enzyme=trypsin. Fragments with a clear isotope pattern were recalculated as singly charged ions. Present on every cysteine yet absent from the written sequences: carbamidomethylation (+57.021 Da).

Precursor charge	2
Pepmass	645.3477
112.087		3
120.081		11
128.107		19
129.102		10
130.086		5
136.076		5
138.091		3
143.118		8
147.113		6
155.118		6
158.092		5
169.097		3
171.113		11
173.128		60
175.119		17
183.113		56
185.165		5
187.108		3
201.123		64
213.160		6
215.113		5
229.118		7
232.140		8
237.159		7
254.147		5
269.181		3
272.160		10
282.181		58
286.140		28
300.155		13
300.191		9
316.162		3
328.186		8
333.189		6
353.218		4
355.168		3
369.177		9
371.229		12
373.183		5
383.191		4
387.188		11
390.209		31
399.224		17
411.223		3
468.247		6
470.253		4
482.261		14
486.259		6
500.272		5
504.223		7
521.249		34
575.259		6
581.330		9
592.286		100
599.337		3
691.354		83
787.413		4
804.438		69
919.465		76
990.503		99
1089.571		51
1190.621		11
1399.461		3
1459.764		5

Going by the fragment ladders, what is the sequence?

At charge 2+, a precursor m/z of 645.3477 gives a neutral mass of 1288.681 Da.

y ions: C-terminus first, starting mass water plus a proton (19.018):
y1 175.119: +156.101 = R
y2 232.140: +57.021 = G
y3 333.189: +101.049 = T
y4 390.209: +57.020 = G
y5 521.249: +131.040 = M
y6 592.286: +71.037 = A
y7 691.354: +99.068 = V
y8 804.438: +113.084 = L/I
y9 919.465: +115.027 = D
y10 990.503: +71.038 = A
y11 1089.571: +99.068 = V
y12 1190.621: +101.050 = T
What is left from the last y ion to MH+: 99.07 = V

b ions: N-terminus first, starting mass one proton (1.007):
b2 201.123: +200.116 = possibly L/I + S, or T + V
b3 300.191: +99.068 = V
b4 371.229: +71.038 = A
b5 486.259: +115.030 = D
b6 599.337: +113.078 = L/I

The match is VTVADLVAMGTGR (calculated mass 1288.681 Da). Caveat: nothing in these steps tells L from I.

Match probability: 0.99
Marked peaks:
112.087,Imm-R-17
143.118,VA-28 internal
158.092,y1-17
171.113,VA internal
173.128,a2
175.119,y1
183.113,b2-18
185.165,LV-28 internal
201.123,b2
213.160,LV internal
215.113,y2-17
229.118,DL internal
232.140,y2
254.147,TVA-18 internal
272.160,TVA internal
282.181,b3-18
286.140,VAD internal
300.155,ADL internal
300.191,b3
316.162,y3-17
328.186,DLV internal
333.189,y3
353.218,b4-18
371.229,b4
373.183,y4-17
387.188,TVAD internal
390.209,y4
399.224,VADL internal
468.247,b5-18
486.259,b5
504.223,y5-17
521.249,y5
575.259,y6-17
581.330,b6-18
592.286,y6
599.337,b6
691.354,y7
787.413,y8-17
804.438,y8
919.465,y9
990.503,y10
1089.571,y11
1190.621,y12